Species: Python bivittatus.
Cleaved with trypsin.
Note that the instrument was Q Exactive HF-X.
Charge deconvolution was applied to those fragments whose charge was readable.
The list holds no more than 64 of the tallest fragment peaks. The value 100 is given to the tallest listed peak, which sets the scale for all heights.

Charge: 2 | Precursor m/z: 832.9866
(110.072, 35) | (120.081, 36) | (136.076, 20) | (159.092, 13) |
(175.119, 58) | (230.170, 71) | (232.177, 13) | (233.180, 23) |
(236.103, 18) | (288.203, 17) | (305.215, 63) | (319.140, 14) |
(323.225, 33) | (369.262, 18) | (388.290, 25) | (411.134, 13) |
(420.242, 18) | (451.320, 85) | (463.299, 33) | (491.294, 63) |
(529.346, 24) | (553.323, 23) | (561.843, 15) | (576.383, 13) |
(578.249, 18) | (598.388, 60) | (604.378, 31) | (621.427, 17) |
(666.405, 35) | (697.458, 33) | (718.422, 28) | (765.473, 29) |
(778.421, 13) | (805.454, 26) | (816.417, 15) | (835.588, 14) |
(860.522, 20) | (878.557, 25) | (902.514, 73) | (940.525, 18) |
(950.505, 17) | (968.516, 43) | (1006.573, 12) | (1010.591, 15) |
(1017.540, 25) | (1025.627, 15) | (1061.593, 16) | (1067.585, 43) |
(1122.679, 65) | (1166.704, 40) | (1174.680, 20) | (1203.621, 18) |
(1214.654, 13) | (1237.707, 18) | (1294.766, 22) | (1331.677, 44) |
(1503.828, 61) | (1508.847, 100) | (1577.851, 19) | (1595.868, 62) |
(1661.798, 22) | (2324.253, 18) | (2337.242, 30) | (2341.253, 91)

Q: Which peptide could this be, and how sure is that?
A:
1) [TMTpro]-WLNSYVFK[TMTpro] | secure, 99%

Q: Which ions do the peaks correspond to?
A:
mz,ion
120.081,immonium F
136.076,immonium Y
159.092,immonium W
305.215,whole tag
451.320,y1
463.299,a1
491.294,b1
576.383,a2
598.388,y2
604.378,b2
697.458,y3
718.422,b3
805.454,b4
860.522,y4
940.525,a5
950.505,b5-H2O
968.516,b5
1061.593,y6
1067.585,b6
1174.680,y7
1214.654,b7

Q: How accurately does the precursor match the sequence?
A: The theoretical m/z is 832.9864, which gives an error of +0.2 ppm.

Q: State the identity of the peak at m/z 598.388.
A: The ion y2 accounts for m/z 598.388: the last 2 residues (FK), charge 1+.